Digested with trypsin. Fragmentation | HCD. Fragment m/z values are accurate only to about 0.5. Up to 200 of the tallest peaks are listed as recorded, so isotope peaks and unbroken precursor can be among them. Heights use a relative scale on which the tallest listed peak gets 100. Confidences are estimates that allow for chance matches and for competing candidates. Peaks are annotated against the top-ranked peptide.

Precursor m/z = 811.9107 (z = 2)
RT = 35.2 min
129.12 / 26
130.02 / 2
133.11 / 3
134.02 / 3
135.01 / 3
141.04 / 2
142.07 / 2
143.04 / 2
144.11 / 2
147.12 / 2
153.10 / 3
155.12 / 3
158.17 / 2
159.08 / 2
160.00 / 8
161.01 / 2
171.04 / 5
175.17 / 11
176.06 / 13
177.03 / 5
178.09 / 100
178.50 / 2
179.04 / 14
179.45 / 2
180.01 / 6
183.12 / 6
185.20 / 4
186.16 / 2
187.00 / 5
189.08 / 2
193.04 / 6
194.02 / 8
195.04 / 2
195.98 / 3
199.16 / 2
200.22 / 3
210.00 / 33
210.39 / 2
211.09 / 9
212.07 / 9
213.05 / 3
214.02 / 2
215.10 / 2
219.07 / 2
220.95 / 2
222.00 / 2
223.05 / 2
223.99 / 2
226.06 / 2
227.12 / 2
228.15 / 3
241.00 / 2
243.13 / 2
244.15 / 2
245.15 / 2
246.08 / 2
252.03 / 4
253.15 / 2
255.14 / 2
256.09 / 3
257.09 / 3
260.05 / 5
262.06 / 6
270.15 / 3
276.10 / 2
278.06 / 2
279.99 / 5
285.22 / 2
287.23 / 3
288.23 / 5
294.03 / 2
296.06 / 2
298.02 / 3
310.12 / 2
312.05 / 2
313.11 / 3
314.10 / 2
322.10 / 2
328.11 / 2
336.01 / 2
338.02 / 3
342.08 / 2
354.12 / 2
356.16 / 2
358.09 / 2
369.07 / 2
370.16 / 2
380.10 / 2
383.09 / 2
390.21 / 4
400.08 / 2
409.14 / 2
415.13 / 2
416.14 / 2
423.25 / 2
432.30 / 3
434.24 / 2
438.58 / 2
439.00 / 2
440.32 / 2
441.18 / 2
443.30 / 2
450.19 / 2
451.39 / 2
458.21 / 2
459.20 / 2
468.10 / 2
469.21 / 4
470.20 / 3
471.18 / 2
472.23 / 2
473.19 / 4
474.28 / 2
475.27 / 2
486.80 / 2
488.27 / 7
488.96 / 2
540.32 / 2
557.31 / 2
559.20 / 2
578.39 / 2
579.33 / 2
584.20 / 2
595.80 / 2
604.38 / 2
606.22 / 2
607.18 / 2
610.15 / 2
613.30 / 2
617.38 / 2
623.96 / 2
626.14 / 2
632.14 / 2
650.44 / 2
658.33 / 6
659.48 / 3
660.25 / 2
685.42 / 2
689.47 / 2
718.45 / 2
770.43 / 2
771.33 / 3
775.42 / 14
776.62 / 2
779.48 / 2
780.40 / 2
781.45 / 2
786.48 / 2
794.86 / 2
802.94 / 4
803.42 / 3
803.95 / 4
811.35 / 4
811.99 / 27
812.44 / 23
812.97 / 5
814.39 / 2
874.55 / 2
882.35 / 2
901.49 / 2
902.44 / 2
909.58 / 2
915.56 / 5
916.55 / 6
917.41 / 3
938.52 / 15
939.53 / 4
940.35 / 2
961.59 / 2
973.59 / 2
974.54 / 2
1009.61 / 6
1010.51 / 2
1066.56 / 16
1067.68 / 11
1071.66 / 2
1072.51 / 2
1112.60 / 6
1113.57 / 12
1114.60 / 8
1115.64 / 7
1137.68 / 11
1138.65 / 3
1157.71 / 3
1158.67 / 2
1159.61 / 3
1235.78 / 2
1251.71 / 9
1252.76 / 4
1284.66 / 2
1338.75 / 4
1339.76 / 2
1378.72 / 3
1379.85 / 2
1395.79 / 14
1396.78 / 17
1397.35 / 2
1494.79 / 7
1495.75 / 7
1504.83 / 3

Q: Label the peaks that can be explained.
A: 175.17 y1+, 488.27 y4+, 775.42 y7+, 938.52 y8+, 1009.61 y9+, 1066.56 y10+, 1137.68 y11+, 1251.71 y12+, 1338.75 y13+, 1395.79 y14+, 1494.79 y15+, 228.15 b2+, 285.22 b3+, 557.31 b6+, 685.42 b8+, 158.17 y1-NH3+, 287.23 y2-NH3+, 1378.72 y14-NH3+, 469.21 b5-NH3+, 200.22 a2+, 939.53 y8+ isotope, 1010.51 y9+ isotope, 1067.68 y10+ isotope, 1138.65 y11+ isotope, 1252.76 y12+ isotope, 1339.76 y13+ isotope, 1379.85 y14-NH3+ isotope, 1495.75 y15+ isotope

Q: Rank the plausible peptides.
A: KVGSNAGAYGTEALER
Posterior probability: 99%

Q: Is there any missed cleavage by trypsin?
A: 1; cleavage was missed after K1.

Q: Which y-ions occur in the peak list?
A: y1, y4, y7, y8, y9, y10, y11, y12, y13, y14 and y15.